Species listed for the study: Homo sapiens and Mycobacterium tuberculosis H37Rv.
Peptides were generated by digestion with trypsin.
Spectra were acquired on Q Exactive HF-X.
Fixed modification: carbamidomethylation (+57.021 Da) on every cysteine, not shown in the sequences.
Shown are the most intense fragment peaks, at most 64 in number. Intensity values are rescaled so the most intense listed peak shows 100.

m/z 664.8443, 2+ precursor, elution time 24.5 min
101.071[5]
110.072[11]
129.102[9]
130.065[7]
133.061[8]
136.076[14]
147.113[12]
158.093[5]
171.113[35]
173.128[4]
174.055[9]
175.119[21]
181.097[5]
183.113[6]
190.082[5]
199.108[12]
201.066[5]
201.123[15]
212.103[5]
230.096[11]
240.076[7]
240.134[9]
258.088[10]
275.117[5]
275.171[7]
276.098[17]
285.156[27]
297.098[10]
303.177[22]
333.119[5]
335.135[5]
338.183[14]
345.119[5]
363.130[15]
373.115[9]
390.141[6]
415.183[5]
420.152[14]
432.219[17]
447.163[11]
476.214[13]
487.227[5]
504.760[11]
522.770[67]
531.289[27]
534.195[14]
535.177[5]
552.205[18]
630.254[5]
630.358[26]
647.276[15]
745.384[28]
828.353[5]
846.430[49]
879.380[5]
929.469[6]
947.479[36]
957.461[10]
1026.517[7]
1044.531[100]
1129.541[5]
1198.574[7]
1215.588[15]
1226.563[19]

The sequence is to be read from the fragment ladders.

The precursor appears at m/z 664.8443 with charge 2+; its neutral mass is 1327.674 Da.

y series, C-terminal end first, starting from the mass of water plus a proton (19.018):
y1 175.119: +156.101 = R
y2 303.177: +128.058 = Q
y3 432.219: +129.042 = E
y4 531.289: +99.070 = V
y5 630.358: +99.069 = V
y6 745.384: +115.026 = D
y7 846.430: +101.046 = T
y8 947.479: +101.049 = T
y9 1044.531: +97.052 = P
y11 1215.588: +171.057 = tentatively G + N, order unknown
Delta (MH+ - last y): 113.09 = L/I

For the b series, read from the N-terminus and start from a proton (1.007):
b2 171.113: +170.106 = tentatively A + V, or G + L/I, order unknown
b3 285.156: +114.043 = N
b ion 1026.517: +741.361 = a gap that this step does not resolve
Step from the last b ion to MH+ less water: 284.15 = tentatively Q + R, order unknown

The complement of y 1215.588 lies 57.01 from b 171.113: G

Matched to IGNPTTDVVEQR, 1327.673 Da calc. Note that the steps do not separate L from I.

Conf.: confident
Peak assignments:
* 1044.531 = y9
* 522.770 = y9 2+
* 846.430 = y7
* 947.479 = y8
* 171.113 = b2
* 745.384 = y6
* 531.289 = y4
* 285.156 = b3
* 630.358 = y5
* 303.177 = y2
* 175.119 = y1
* 432.219 = y3
* 1215.588 = y11
* 199.108 = int(PT)
* 1026.517 = b10
* 1198.574 = y11-NH3
* 929.469 = y8-H2O
* 415.183 = int(PTTD)
* 181.097 = int(PT-H2O)
* 101.071 = imm Q
* 212.103 = int(NP)
* 158.093 = y1-NH3